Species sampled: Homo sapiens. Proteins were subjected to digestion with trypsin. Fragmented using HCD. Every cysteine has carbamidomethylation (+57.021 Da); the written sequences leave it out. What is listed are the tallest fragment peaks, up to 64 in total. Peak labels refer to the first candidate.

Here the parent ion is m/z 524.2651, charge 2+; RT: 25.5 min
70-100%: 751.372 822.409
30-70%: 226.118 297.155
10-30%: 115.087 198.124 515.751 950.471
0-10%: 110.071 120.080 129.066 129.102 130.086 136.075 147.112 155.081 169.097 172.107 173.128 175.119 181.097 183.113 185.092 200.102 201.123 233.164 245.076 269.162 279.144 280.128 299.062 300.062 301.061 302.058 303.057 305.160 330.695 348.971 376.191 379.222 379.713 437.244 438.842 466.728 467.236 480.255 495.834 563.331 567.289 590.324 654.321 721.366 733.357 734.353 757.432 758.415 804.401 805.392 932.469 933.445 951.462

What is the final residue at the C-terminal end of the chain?
Arginine (R)

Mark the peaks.
751.37 -> y7 | 822.41 -> y8 | 226.12 -> b2 | 297.16 -> b3 | 198.12 -> a2 | 950.47 -> y9 | 515.75 -> prec-NH3 2+ | 376.19 -> y7 2+ | 933.45 -> y9-NH3 | 466.73 -> y9-H2O 2+ | 654.32 -> y6 | 175.12 -> y1 | 567.29 -> y5 | 120.08 -> immonium F | 804.40 -> y8-H2O | 200.10 -> int QA | 279.14 -> b3-H2O | 280.13 -> b3-NH3 | 733.36 -> y7-H2O | 169.10 -> int AP | 172.11 -> int QA-CO | 185.09 -> int PS | 480.26 -> y4 | 305.16 -> y2-NH3 | 269.16 -> a3

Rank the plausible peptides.
PQAPSSSAFR (0.99)

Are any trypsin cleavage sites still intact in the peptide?
Count: 0.

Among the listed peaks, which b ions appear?
b2 and b3.